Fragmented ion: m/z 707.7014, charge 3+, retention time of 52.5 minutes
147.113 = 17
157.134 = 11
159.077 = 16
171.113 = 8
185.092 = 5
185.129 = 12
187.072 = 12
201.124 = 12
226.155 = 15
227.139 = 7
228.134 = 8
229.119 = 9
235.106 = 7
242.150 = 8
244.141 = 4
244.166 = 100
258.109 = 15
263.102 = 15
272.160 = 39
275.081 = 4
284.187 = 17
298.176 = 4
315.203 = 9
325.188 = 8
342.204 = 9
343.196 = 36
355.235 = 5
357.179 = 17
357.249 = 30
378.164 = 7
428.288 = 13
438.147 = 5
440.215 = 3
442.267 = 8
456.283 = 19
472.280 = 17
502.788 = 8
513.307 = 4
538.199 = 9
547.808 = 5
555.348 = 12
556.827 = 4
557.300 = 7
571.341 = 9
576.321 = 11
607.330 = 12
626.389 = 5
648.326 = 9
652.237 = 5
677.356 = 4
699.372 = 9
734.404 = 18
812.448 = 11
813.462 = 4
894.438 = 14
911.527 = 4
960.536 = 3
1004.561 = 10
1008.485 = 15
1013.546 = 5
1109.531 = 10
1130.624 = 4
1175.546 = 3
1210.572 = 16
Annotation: 147.113: y1, 244.166: y2, 357.249: y3, 472.280: y4, 571.341: y5, 734.404: y6, 894.438: y7, 1008.485: y8, 1109.531: y9, 1210.572: y10, 159.077: b2, 272.160: b3, 343.196: b4, 456.283: b5, 555.348: b6, 626.389: b7, 812.448: b9, 911.527: b10, 226.155: y2-18, 227.139: y2-17, 325.188: b4-18, 315.203: a4, 428.288: a5, 157.134: internal LA-28, 171.113: internal GL, 185.129: internal LA, 187.072: internal GE, 201.124: internal VT, 228.134: internal VAG, 229.119: internal EV, 242.150: internal GLA, 258.109: internal AGE, 275.081: internal NC[+57.0215], 355.235: internal GLAI, 357.179: internal VAGE, 378.164: internal YVD, 438.147: internal NC[+57.0215]Y, 538.199: internal C[+57.0215]YVD
Hits: {"TGLAIVAGEVTTNC[+57.0215]YVDIPK": 0.99}
Modifications: carbamidomethylation on C14; Formula: C93H153N23O31S; Theoretical neutral mass: 2120.0824 Da; Precursor mass error: +0.0 ppm; Intensity explained: 77%; Cleavages seen: 17 of 19; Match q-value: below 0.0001; Source protein: S-adenosylmethionine synthase (metK, Q1CY83); Residues whose order the peaks leave open: T1-G2, G8-E9

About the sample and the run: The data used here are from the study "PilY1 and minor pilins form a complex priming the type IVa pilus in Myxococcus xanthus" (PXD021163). Organism of origin: Myxococcus xanthus DK 1622. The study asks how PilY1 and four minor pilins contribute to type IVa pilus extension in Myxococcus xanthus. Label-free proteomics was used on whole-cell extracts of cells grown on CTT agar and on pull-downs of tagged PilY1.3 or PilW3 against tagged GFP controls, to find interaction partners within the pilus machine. The sample: strain: DK1622 derivative. Peptides were generated by digestion with trypsin. Run on Q Exactive.